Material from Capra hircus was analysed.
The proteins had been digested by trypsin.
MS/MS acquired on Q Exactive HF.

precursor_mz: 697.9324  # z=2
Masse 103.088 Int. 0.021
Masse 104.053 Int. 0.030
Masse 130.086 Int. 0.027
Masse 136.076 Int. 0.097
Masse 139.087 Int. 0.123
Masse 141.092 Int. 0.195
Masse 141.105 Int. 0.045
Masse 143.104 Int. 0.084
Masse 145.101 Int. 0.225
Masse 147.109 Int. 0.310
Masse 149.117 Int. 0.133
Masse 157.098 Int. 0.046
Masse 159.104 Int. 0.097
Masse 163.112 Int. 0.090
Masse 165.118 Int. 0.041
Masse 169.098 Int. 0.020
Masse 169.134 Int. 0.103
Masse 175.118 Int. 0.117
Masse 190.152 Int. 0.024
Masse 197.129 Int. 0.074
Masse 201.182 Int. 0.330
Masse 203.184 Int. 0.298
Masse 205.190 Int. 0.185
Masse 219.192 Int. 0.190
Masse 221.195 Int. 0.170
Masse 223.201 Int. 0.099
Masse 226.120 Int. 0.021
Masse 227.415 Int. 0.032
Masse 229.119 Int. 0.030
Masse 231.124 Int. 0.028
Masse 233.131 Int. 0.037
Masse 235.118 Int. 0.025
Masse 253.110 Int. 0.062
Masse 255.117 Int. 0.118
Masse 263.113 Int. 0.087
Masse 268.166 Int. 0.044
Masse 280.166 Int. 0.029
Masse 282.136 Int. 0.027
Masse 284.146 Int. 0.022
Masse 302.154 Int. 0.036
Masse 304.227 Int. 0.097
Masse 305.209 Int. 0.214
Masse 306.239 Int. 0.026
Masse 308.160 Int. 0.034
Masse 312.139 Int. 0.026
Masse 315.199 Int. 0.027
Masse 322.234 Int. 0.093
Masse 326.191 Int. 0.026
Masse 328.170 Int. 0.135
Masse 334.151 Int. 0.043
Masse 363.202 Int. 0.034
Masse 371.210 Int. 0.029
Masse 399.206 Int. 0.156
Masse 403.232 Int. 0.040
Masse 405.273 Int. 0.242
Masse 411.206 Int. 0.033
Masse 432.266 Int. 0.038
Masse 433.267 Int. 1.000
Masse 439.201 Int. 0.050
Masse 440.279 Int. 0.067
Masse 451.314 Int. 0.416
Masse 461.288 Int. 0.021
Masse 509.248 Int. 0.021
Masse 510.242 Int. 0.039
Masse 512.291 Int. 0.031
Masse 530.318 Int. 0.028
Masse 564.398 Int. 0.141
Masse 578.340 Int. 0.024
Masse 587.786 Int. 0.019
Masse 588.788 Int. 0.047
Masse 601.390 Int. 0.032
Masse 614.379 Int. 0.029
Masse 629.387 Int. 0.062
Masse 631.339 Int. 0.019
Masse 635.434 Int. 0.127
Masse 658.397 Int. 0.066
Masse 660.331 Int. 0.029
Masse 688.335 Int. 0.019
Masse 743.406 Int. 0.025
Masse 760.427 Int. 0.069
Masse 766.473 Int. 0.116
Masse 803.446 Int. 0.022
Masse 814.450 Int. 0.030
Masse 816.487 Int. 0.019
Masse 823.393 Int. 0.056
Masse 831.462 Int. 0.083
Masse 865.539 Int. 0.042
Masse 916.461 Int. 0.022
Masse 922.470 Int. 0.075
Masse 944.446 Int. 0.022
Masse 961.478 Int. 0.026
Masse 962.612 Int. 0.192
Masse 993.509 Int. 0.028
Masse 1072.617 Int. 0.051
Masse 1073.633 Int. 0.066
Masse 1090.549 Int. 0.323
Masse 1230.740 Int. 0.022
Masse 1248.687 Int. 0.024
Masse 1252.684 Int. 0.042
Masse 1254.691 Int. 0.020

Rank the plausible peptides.
[iTRAQ8plex]-QPVMAIK[iTRAQ8plex]
Probability: 0.99
Alternatives: n/a

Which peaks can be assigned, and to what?
433.267,b1
451.314,y1
405.273,a1
305.209,tag ion
399.206,internal PVMA
564.398,y2
635.434,y3
766.473,y4
831.462,b5
760.427,b4
629.387,b3
865.539,y5
601.390,a3
104.053,immonium M
530.318,b2
743.406,b4-NH3